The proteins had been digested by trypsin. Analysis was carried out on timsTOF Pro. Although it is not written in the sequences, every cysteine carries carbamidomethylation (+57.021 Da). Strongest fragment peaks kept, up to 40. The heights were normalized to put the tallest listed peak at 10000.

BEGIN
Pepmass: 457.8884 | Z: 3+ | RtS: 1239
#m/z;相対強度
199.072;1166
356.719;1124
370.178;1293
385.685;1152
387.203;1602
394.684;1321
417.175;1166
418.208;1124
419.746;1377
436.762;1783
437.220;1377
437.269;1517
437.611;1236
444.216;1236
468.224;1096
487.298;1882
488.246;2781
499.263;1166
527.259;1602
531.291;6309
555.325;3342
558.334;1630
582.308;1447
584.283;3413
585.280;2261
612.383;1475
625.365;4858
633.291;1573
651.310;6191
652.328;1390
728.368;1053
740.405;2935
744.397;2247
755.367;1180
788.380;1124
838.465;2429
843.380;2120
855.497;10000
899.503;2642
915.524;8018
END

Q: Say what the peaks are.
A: 387.203 (y3), 488.246 (y4), 651.310 (y5), 788.380 (y6), 394.684 (y6²⁺), 468.224 (y7²⁺), 437.220 (b4), 584.283 (b5), 370.178 (y3-NH3), 633.291 (y5-H2O), 385.685 (y6-H2O²⁺), 527.259 (HELF internal)

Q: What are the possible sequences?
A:
1. GHELFHYTPDR, probability 99%
Further peaks fit a co-eluting peptide: RLVEGANVINER, charge 3, m/z 457.26; its peaks: 418.208 (y3), 531.291 (y4), 555.325 (b5), 740.405 (b7), 744.397 (y6)